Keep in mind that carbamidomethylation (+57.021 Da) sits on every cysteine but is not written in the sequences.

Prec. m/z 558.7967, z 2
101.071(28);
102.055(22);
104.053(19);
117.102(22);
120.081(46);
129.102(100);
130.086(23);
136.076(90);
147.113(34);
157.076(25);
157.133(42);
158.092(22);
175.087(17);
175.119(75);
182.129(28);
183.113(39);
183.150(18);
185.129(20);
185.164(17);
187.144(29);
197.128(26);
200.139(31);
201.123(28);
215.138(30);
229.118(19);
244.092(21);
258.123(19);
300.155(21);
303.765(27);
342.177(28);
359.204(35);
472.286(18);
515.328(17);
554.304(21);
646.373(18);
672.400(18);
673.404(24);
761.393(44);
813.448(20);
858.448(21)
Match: QVQDMLGIGR 90%
Mods: none
Formula: C46H81N15O15S
Theoretical neutral mass: 1115.5757 Da
Error: +2.8 ppm
Bonds covered: 4 of 9
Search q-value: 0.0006
Source protein: Protein transport protein SEC23 (Sec23, A0A0B4K5Z8)
Protein's organism: Drosophila melanogaster
Observed mass: 1115.579 Da
Stretches of unproven order: Q1-Q3, L6-G9
Interpreted peaks: a1 at 101.071; M immonium at 104.053; y1-NH3 at 158.092; y1 at 175.119; a2 at 200.139; y5 at 515.328; y6 at 646.373; y7 at 761.393

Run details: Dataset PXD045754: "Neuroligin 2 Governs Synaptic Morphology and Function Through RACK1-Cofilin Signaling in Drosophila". Sample organism: Drosophila melanogaster. The study asks how Drosophila Neuroligin 2 (DNlg2) controls F-actin assembly at the neuromuscular junction. Mass spectrometry was used to find DNlg2-interacting proteins. One experiment used GFP-Trap pull-down of EGFP-tagged DNlg2 against a GFP-only control. The other used GST pull-downs of the extracellular and intracellular DNlg2 fragments incubated with adult fly head lysate. Conditions of this sample: extract: affinity pull-down. Peptides were produced with trypsin as the protease. Measured on Q Exactive (HCD).